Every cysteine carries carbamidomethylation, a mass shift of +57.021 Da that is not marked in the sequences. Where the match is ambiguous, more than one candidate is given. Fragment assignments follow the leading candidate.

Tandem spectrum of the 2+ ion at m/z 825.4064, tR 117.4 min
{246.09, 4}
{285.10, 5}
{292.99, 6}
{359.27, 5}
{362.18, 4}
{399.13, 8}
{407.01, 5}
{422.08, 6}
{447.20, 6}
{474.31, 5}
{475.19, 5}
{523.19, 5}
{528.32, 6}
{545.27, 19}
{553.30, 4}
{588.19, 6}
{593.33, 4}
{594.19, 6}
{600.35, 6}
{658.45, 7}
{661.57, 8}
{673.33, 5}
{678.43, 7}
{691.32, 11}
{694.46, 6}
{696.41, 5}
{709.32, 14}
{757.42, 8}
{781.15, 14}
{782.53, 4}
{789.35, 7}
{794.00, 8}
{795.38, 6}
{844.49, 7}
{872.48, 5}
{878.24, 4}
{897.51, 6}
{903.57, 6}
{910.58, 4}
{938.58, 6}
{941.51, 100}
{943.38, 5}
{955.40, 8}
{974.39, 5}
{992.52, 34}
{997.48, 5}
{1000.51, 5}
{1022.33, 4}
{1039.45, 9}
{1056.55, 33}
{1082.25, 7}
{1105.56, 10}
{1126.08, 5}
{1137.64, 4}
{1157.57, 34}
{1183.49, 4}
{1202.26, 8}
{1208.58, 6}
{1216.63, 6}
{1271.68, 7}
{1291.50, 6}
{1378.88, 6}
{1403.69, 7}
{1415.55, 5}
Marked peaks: 292.99 b2, 359.27 y3, 362.18 b3-H2O, 475.19 b4-H2O, 528.32 y5-NH3, 545.27 y5, 594.19 b5, 658.45 y6, 691.32 b6-H2O, 709.32 b6, 757.42 y7, 789.35 b7-NH3, 844.49 y8, 941.51 y9, 974.39 b9-H2O, 992.52 b9, 1039.45 y10-NH3, 1056.55 y10, 1105.56 b10, 1157.57 y11, 1291.50 b12
Top hit: YQ(deam)SLTDPSVLGESPR [fairly high, 95%]
Elemental formula: C71H112N18O27
Error: +2.3 ppm
Matched intensity: 57%
Backbone bonds with an ion: 9 of 14
Neutral mass: 1648.798 Da
Residues the ladder does not order: Y1-Q2, S3-L4, G11-E12, S13-R15

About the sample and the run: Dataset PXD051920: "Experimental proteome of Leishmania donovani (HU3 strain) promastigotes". Taxon: Leishmania donovani. Deep proteome profiling of Leishmania donovani HU3 promastigotes used for proteogenomic re-annotation of the genome, including new protein-coding genes, N-terminal extensions and post-translational modifications. A single cultured sample was digested by different procedures (S-Trap or in-gel, trypsin or chymotrypsin) and analysed by LC-MS/MS; there are no experimental groups. The sample: strain: HU3; material: promastigote cells; time: mid-logarithmic growth phase; medium: RPMI with 10% fetal bovine serum and hemin. Enzymatic digestion was performed using trypsin. The instrument used was LTQ Orbitrap Velos. Low-resolution MS/MS; allow 0.5 m/z on fragment masses.